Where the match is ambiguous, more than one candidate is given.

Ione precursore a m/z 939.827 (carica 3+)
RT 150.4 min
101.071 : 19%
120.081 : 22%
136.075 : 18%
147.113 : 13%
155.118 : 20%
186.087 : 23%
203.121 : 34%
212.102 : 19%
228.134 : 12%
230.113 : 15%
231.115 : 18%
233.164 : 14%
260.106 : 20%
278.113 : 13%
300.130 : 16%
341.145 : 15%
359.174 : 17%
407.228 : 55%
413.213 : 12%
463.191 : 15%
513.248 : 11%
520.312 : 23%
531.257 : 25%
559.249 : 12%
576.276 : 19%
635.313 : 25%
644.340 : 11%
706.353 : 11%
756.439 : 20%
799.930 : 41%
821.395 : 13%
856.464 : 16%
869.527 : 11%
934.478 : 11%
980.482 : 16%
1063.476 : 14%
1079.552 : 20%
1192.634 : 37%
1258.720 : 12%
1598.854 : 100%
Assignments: [(147.113, "y1"), (407.228, "y3"), (520.312, "y4"), (756.439, "y6"), (869.527, "y7"), (1258.720, "y10"), (1598.854, "y13"), (799.930, "y13++"), (231.115, "b2"), (359.174, "b3"), (531.257, "b5"), (644.340, "b6"), (513.248, "b5-H2O"), (203.121, "a2"), (186.087, "int NA"), (212.102, "int PN"), (228.134, "int NI"), (230.113, "int QT"), (260.106, "int MQ"), (278.113, "int YN"), (300.130, "int NAN"), (341.145, "int PNE"), (413.213, "int NANI"), (463.191, "int YNAN"), (101.071, "immonium Q"), (120.081, "immonium F"), (136.075, "immonium Y")]
Peptide: VMQTALYNANIPNEFEILHVLPYK (confident)
PTMs: none
Chemical formula: C131H201N31O36S
Explained intensity: 73%
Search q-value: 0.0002

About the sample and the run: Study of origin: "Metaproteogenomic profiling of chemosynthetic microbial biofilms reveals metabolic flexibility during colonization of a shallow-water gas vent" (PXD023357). Experimental condition: organism: microbial mat metagenome (Epsilon- and Gammaproteobacteria); material: filamentous microbial biofilm; setting: shallow-water marine gas vent, about 3 m depth; extract: total protein, Laemmli buffer and urea, in-gel trypsin digest; method: label-free nanoLC-MS/MS, C18, Q Exactive HF, data-dependent acquisition. Enzyme used for proteolysis: trypsin.